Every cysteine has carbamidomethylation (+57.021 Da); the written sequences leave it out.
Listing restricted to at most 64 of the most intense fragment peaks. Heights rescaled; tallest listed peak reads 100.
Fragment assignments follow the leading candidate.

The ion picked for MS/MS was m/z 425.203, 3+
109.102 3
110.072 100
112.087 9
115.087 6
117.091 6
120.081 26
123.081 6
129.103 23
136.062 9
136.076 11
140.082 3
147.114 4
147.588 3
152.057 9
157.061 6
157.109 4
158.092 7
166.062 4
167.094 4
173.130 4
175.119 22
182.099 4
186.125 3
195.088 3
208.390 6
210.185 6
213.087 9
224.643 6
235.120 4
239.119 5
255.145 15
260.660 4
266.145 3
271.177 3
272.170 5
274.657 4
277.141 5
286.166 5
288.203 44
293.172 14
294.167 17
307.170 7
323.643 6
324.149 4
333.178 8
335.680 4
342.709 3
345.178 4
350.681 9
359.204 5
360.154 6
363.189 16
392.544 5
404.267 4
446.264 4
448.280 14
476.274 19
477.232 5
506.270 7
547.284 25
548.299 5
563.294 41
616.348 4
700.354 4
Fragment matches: imm H = 110.072, y5 = 563.294, imm F = 120.081, y1 = 175.119, b4-H3PO4 = 476.274, b2 = 294.167, b3-H3PO4 = 363.189, y2-NH3 = 255.145, imm R-NH3 = 112.087, y6²⁺ = 350.681, y1-NH3 = 158.092, y4 = 506.270, b5-H3PO4²⁺ = 307.170, precursor-H3PO4³⁺ = 392.544, y2 = 272.170, b2-NH3 = 277.141, y3 = 359.204, y1-H2O = 157.109, b6-H3PO4²⁺ = 335.680, internal-HG-CO = 167.094, y6 = 700.354, b3-H3PO4²⁺ = 182.099, internal-HG = 195.088, b2²⁺ = 147.588
Peptide call: RHS[Phospho]IHGFSPR
Probability: 0.99
PTMs: phosphorylation on S3
Formula: C52H81N20O16P
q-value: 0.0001
Protein match: Sin3 complex subunit (NCU00897, Q7SFD5)
Position in protein: 686-695
Neutral mass: 1272.587 Da

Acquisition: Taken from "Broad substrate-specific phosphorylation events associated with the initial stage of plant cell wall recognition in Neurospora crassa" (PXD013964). The sample was taken from Neurospora crassa. Recorded for this sample: strain: FGSC 2489; genotype: wild type; medium: Vogel's salts, pre-grown on 2% sucrose; treatment: D-glucose; dose: 2 mM; time: 2 minute; extract: IMAC phosphopeptide enrichment. Peptides were produced with trypsin as the protease. The spectra were recorded on Q Exactive.